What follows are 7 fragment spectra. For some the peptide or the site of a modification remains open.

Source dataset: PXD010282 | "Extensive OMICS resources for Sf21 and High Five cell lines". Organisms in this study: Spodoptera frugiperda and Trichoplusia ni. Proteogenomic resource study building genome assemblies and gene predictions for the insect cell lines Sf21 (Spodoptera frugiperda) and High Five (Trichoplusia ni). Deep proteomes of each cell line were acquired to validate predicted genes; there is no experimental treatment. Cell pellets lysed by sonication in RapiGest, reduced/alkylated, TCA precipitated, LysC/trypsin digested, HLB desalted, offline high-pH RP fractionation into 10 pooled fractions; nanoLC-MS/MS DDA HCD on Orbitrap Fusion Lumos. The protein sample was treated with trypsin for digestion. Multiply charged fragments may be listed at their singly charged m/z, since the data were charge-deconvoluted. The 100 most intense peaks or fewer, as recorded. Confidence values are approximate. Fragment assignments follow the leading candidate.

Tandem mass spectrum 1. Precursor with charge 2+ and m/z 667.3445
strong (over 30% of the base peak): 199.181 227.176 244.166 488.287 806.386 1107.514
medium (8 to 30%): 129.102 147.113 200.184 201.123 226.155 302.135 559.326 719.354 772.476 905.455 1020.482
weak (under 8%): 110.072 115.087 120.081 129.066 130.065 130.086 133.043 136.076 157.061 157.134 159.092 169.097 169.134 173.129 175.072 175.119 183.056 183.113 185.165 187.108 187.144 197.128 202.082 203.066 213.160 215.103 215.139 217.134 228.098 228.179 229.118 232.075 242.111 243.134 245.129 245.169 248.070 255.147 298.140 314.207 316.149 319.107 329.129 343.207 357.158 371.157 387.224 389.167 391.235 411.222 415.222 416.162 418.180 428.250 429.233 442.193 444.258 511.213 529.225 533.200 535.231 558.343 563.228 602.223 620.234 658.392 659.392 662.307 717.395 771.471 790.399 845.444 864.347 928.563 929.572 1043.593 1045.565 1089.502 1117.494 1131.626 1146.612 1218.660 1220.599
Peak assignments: a2 at 199.181, y2 at 244.166, y4 at 488.287, y10 at 1107.514, y7 at 806.386, b2 at 227.176, y8 at 905.455, y1-H2O at 129.102, y2-H2O at 226.155, y5 at 559.326, a2 13C at 200.184, y6 at 719.354, internal-SDV at 302.135, y1 at 147.113, y9 at 1020.482, internal-LS at 201.123, immonium F at 120.081, internal-LS-CO at 173.129, internal-PF-CO at 217.134, internal-SD at 203.066, internal-LSD at 316.149, y2 13C at 245.169, internal-SC[Carbamidomethyl]A at 319.107, internal-PF at 245.129, internal-VS at 187.108, y3 at 391.235, b4 at 429.233, internal-LSD-H2O at 298.140, y11 at 1220.599, b3 at 314.207, y1-NH3 at 130.086, b2 13C at 228.179, internal-LS-H2O at 183.113, internal-SDVS at 389.167, b4-H2O at 411.222, immonium C(cam) at 133.043, internal-SD-CO at 175.072, internal-C[Carbamidomethyl]AP at 329.129, internal-C[Carbamidomethyl]A at 232.075, internal-SC[Carbamidomethyl] at 248.070, y10-H2O at 1089.502, internal-AP at 169.097, internal-SC[Carbamidomethyl]AP at 416.162, internal-DV at 215.103
Putative peptide: LLSDVSC[Carbamidomethyl]APFPK
Certainty: 99%
Modifications: carbamidomethylation on C7
Calculated mass: 1332.6748 Da
Matched intensity: 76%
Backbone bonds with an ion: 11 of 11
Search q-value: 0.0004
Taxon: Spodoptera frugiperda

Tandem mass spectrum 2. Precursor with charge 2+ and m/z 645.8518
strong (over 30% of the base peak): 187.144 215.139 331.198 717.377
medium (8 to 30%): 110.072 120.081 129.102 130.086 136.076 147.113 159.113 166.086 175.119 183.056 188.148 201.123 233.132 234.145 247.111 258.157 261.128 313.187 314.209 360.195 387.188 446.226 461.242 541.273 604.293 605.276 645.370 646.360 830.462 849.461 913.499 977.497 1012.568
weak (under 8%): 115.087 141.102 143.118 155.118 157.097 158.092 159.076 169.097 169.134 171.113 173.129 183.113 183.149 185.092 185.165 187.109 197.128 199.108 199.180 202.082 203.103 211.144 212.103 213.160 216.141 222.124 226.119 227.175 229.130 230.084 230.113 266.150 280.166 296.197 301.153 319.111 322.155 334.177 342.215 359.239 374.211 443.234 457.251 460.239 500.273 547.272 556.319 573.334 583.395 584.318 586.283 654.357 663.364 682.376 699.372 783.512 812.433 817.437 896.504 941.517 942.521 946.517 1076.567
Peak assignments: a2 at 187.144, y3 at 331.198, b2 at 215.139, y7 at 717.377, y8 at 830.462, y6 at 604.293, y9-CH4SO at 913.499, internal-VM[Oxidation] at 247.111, y1 at 147.113, y1-H2O at 129.102, y10-CH4SO at 1012.568, y2 at 234.145, internal-LVM[Oxidation] at 360.195, b3 at 314.209, y9 at 977.497, internal-M[Oxidation]L at 261.128, y1-NH3 at 130.086, internal-M[Oxidation]L-CO at 233.132, y3-H2O at 313.187, y4 at 446.226, b4 at 461.242, a2 13C at 188.148, internal-LGTD at 387.188, internal-M[Oxidation]LL at 374.211, b3-H2O at 296.197, internal-PS at 185.092, internal-LV-CO at 185.165, y10 at 1076.567, b2 13C at 216.141, y5 at 547.272, internal-LL-CO at 199.180, b2-H2O at 197.128, internal-LG-CO at 143.118, internal-LL at 227.175, y6-H2O at 586.283, y7-H2O at 699.372, internal-PS-CO at 157.097, b4-H2O at 443.234, b5-H2O at 556.319, internal-LV at 213.160, internal-LG at 171.113, b9-CH4SO at 896.504, internal-GT at 159.076
Putative peptide: TLVM[Oxidation]LLGTDPSK
Certainty: 99%
Modifications: oxidation on M4
Calculated mass: 1289.6901 Da
Matched intensity: 60%
Backbone bonds with an ion: 10 of 11
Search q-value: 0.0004

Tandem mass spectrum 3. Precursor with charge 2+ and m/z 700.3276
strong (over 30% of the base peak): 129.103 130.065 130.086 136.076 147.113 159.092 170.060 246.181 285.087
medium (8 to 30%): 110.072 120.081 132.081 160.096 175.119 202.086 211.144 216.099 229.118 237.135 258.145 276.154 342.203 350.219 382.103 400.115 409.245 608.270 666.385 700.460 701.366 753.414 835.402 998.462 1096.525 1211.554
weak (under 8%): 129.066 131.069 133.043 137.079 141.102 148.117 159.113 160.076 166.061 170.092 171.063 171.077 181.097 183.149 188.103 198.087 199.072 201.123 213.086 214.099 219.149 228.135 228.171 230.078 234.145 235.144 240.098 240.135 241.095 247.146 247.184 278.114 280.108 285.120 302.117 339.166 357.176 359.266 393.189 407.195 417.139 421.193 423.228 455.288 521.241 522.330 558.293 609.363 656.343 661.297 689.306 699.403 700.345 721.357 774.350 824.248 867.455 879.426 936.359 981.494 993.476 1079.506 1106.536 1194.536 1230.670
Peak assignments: y1 at 147.113, immonium Y at 136.076, y1-H2O at 129.103, y1-NH3 at 130.086, y8 at 998.462, y5 at 608.270, y7 at 835.402, y2-H2O at 258.145, b2 at 216.099, y2 at 276.154, b2-H2O at 198.087, y6 at 721.357, y3 at 407.195, b3-H2O at 285.120, a2 at 188.103, y4 at 521.241, b2-NH3 at 199.072, immonium Y 13C at 137.079, b6-H2O at 661.297, b8 at 879.426, y1 13C at 148.117, b9 at 993.476
Putative peptide: QSSVYNLSNMEK
Certainty: 99%
Modifications: none
Calculated mass: 1398.6449 Da
Matched intensity: 27%
Backbone bonds with an ion: 9 of 11
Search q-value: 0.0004

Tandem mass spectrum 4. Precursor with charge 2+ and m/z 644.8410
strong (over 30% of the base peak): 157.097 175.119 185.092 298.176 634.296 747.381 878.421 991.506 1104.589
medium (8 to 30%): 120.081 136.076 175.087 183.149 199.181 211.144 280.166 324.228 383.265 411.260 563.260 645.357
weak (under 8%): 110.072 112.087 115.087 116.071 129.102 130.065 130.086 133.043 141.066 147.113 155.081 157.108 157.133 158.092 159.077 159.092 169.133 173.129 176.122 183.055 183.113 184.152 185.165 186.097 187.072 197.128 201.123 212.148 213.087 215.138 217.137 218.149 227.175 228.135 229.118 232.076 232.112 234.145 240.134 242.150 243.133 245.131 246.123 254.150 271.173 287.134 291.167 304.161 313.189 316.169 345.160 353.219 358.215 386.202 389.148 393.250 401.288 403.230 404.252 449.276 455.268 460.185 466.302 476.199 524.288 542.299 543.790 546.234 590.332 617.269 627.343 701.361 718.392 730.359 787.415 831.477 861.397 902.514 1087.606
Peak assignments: y7 at 878.421, y8 at 991.506, b3 at 298.176, y6 at 747.381, b2 at 185.092, y5 at 634.296, a2 at 157.097, y1 at 175.119, y9 at 1104.589, internal-PL at 211.144, internal-PL-CO at 183.149, b3-H2O at 280.166, b4 at 411.260, y4 at 563.260, a4 at 383.265, internal-PLL at 324.228, internal-LL-CO at 199.181, internal-LL at 227.175, internal-LM-CO at 217.137, internal-VE-CO at 201.123, b5 at 542.299, internal-LM at 245.131, y2 at 304.161, y4-NH3 at 546.234, b2 13C at 186.097, internal-C[Carbamidomethyl]VE at 389.148, y2-NH3 at 287.134, y3 at 403.230, b4-H2O at 393.250, internal-LAC[Carbamidomethyl] at 345.160, internal-VE at 229.118, internal-AC[Carbamidomethyl] at 232.076, y7-NH3 at 861.397, y3-NH3 at 386.202, internal-PLLM at 455.268, y1-NH3 at 158.092, y5-NH3 at 617.269, y9-H2O^2 at 543.790, immonium R-NH3 at 112.087, internal-AC[Carbamidomethyl]VE at 460.185, immonium C(cam) at 133.043, y6-NH3 at 730.359, internal-MLA at 316.169, internal-LLM at 358.215, internal-PL 13C at 212.148, y1 13C at 176.122, internal-PL-CO 13C at 184.152, internal-MLAC[Carbamidomethyl] at 476.199, y1-H2O at 157.108, b5-H2O at 524.288
Putative peptide: SPLLMLAC[Carbamidomethyl]VER
Certainty: 50%
Also possible: SPILMLAC[Carbamidomethyl]VER (confidence 50%)
Mass alone cannot separate the I and L versions.

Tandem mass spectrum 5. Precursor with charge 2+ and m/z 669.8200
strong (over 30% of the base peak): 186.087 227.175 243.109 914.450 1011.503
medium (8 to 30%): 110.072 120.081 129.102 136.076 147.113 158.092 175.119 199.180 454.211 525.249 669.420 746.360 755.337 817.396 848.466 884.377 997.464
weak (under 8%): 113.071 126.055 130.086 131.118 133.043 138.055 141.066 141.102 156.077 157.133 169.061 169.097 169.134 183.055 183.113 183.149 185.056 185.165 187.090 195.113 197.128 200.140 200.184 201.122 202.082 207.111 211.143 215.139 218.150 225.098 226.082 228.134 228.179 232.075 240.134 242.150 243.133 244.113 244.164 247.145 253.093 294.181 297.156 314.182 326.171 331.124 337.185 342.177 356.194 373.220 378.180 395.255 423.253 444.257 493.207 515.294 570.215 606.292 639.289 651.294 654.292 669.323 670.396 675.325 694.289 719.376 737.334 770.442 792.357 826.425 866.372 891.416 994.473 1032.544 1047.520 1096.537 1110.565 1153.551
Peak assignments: b2 at 186.087, b3 at 243.109, y1-H2O at 129.102, a2 at 158.092, y8 at 997.464, y3 at 454.211, y1 at 147.113, y4 at 525.249, y6 at 755.337, y7 at 884.377, immonium F at 120.081, b4 at 342.177, y1-NH3 at 130.086, y2 at 294.181, b2-NH3 at 169.061, a4 at 314.182, y10 at 1153.551, b3-NH3 at 226.082, internal-AGV at 228.134, y7-H2O at 866.372, y5 at 654.292, y9 at 1096.537, immonium C(cam) at 133.043, b2 13C at 187.090, y6-H2O at 737.334, b3-H2O at 225.098, b3 13C at 244.113
Putative peptide: NAGVIETEAC[Carbamidomethyl]FK
Certainty: 99%
Modifications: carbamidomethylation on C10
Calculated mass: 1337.6286 Da
Matched intensity: 36%
Backbone bonds with an ion: 10 of 11
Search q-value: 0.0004

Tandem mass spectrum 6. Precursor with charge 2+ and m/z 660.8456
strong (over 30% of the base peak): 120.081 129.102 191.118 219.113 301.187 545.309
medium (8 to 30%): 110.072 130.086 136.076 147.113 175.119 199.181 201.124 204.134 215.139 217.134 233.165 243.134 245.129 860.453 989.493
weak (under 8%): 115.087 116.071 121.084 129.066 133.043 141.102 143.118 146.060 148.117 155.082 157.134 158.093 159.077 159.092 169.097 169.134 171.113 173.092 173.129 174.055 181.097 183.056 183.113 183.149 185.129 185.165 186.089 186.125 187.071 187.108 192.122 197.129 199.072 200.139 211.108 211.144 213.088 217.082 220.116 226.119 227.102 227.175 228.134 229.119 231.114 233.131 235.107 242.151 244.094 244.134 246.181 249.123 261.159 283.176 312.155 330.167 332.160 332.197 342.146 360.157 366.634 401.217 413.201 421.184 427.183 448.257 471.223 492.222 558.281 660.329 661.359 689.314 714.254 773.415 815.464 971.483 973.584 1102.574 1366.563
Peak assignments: y3 at 301.187, immonium F at 120.081, a2 at 191.118, b2 at 219.113, y5 at 545.309, y1-H2O at 129.102, y1 at 147.113, internal-LE-CO at 215.139, internal-LE at 243.134, y8 at 860.453, y1-NH3 at 130.086, y2 at 204.134, internal-SL at 201.124, y9 at 989.493, internal-PF-CO at 217.134, internal-FL-CO at 233.165, internal-PF at 245.129, immonium F 13C at 121.084, y3-H2O at 283.176, b3 at 332.197, internal-LES-H2O at 312.155, y4 at 448.257, internal-FL at 261.159, internal-SL-CO at 173.129, b2 13C at 220.116, y10 at 1102.574, a2 13C at 192.122, internal-PG at 155.082, internal-SL-H2O at 183.113, internal-LD at 229.119, y9-H2O at 971.483, internal-LES at 330.167, y2-NH3 at 187.108, y2-H2O at 186.125, internal-DPF at 360.157, internal-ES at 217.082, y7 at 773.415, internal-DP at 213.088, internal-ES-H2O at 199.072, internal-SLDP at 413.201, y1 13C at 148.117
Putative peptide: AFLESLDPFPGK
Certainty: 99%
Modifications: none
Calculated mass: 1319.6762 Da
Matched intensity: 75%
Backbone bonds with an ion: 9 of 11
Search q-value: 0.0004

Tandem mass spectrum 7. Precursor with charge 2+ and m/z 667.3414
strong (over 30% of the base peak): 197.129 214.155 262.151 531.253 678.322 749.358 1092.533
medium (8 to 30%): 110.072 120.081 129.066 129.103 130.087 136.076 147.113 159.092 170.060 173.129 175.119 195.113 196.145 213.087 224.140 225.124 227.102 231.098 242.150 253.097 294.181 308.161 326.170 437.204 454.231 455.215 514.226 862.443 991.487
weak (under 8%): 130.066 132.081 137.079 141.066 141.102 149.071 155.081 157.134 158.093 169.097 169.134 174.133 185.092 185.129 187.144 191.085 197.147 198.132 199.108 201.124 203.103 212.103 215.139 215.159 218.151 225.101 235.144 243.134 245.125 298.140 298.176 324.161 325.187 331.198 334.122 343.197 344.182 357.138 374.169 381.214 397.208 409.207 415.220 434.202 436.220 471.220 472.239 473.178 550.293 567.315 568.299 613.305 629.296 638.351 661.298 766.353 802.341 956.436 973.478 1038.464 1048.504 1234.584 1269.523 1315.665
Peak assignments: y2 at 262.151, y5 at 531.253, y7 at 749.358, a2 at 214.155, y10 at 1092.533, y6 at 678.322, internal-LT-H2O at 197.129, y8 at 862.443, b3-NH3 at 326.170, b2-H2O at 224.140, b2 at 242.150, internal-TE at 231.098, y9 at 991.487, immonium F at 120.081, b4-NH3 at 455.215, y5-NH3 at 514.226, y1 at 175.119, internal-TE-H2O at 213.087, b2-NH3 at 225.124, b4-H2O at 454.231, internal-LTE at 344.182, b3-H2O at 325.187, b6-H2O at 638.351, b5-NH3 at 568.299, internal-LT at 215.139, internal-LA-CO at 157.134, b3 at 343.197, a2 13C at 215.159, internal-LA at 185.129, internal-LT-CO at 187.144, b5-H2O at 567.315, y6-NH3 at 661.298, internal-LT-H2O 13C at 198.132, internal-TE-CO at 203.103, y2-NH3 at 245.125, y1-NH3 at 158.093, internal-PGDS at 357.138, internal-EL at 243.134, internal-TELA at 415.220, b4 at 472.239, y9-H2O at 973.478, internal-PG at 155.081, y4 at 434.202
Putative peptide: QLTELAFPGDSR
Certainty: 99%
Modifications: none
Calculated mass: 1332.6674 Da
Matched intensity: 61%
Backbone bonds with an ion: 9 of 11
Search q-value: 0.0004
Taxon: Spodoptera frugiperda